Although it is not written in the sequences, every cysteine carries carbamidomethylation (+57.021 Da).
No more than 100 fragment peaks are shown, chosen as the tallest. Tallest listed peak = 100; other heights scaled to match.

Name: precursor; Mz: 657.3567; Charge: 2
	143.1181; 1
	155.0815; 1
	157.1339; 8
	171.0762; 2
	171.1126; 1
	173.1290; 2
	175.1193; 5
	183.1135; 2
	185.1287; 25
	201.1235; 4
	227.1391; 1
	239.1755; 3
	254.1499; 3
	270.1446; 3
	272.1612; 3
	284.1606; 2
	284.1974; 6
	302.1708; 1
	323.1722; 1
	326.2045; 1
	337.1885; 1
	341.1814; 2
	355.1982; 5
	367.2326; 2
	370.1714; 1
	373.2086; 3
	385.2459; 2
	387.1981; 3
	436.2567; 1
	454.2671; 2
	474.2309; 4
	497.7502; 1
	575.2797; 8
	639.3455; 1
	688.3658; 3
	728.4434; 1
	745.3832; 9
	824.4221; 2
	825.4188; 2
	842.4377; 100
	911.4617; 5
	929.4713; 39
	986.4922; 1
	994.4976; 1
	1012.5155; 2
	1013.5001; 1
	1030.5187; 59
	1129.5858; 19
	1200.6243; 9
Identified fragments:
- 175.1193: y_1 +R
- 387.1981: y_3 +PD
- 474.2309: y_4 +S
- 575.2797: y_5 +T
- 688.3658: y_6 +L
- 745.3832: y_7 +G
- 842.4377: y_8 +P
- 929.4713: y_9 +S
- 1030.5187: y_10 +T
- 1129.5858: y_11 +V
- 1200.6243: y_12 +A
- 185.1287: b_2 +IA
- 284.1974: b_3 +V
- 385.2459: b_4 +T
- 370.1714: y_3-NH3
- 824.4221: y_8-H2O
- 825.4188: y_8-NH3
- 911.4617: y_9-H2O
- 1012.5155: y_10-H2O
- 1013.5001: y_10-NH3
- 367.2326: b_4-H2O
- 454.2671: b_5-H2O
- 157.1339: a_2
- 143.1181: int. AV-CO
- 155.0815: int. PG
- 171.1126: int. AV
- 173.1290: int. VT-CO
- 183.1135: int. VT-H2O
- 201.1235: int. VT
- 254.1499: int. AVT-H2O
- 272.1612: int. AVT
- 284.1606: int. LTS-H2O
- 302.1708: int. LTS
- 355.1982: int. SPGL
First choice: IAVTSPGLTSPDR
P(correct): 99%
Could also be: -
Modifications: none; Molecular formula: C56H96N16O20; Calculated monoisotopic mass: 1312.6987 Da; Precursor error: +0.1 ppm; Backbone bonds with an ion: 11 of 12; Species: Trichoplusia ni; Measured neutral mass: 1312.699 Da

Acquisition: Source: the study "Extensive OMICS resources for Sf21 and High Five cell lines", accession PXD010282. Species listed for the study: Spodoptera frugiperda and Trichoplusia ni. Recorded for this sample: strain: High Five; material: cells; extract: tryptic peptides, high pH reversed-phase prefractionated; method: MaxQuant Andromeda peak list, HCD FTMS. The sample was digested using trypsin. Processing: isotope clusters collapsed and converted to charge 1; other peaks left as measured.